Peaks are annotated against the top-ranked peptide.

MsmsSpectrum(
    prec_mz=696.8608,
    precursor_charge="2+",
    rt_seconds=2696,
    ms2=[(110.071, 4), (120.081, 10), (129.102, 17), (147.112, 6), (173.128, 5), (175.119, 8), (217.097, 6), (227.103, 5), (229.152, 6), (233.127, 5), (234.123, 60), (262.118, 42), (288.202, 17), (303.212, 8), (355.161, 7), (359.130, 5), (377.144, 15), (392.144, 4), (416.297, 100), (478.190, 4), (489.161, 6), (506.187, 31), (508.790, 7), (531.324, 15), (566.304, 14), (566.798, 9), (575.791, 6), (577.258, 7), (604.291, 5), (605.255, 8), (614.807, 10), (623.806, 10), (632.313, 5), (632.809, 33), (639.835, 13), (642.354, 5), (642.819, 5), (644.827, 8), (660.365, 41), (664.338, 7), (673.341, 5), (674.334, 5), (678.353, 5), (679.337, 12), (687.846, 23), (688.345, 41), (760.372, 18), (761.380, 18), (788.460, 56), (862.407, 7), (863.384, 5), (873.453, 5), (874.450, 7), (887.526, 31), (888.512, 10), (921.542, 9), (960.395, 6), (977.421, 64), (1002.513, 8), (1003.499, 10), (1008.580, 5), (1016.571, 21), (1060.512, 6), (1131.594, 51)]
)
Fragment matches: 147.11 (y1), 303.21 (y2), 416.30 (y3), 531.32 (y4), 660.37 (y5), 788.46 (y6), 887.53 (y7), 1016.57 (y8), 508.79 (y8++), 1131.59 (y9), 566.30 (y9++), 639.84 (y10++), 262.12 (b2), 377.14 (b3), 506.19 (b4), 605.26 (b5), 977.42 (b8), 623.81 (b10++), 129.10 (y1-H2O), 642.35 (y5-H2O), 359.13 (b3-H2O), 489.16 (b4-NH3), 960.40 (b8-NH3), 234.12 (a2), 478.19 (a4), 577.26 (a5), 687.85 (precursor-H2O++), 688.35 (precursor-NH3++), 392.14 (int(FDE)), 120.08 (imm F)
Top candidate: NFDEVKEDIRK
Posterior probability: 0.99
Runners-up: none found
Formula: C60H97N17O21
Theoretical neutral mass: 1391.7045 Da
Precursor error: +1.8 ppm
Cleavages seen: 10 of 10
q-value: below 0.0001
Measured neutral mass: 1391.707 Da

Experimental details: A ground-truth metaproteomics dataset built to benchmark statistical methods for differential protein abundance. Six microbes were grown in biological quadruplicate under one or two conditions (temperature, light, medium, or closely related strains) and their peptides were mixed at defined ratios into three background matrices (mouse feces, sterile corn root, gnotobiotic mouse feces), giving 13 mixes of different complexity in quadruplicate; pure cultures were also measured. The protease used was trypsin. The spectra come from Orbitrap Exploris 480, and fragmentation was by HCD.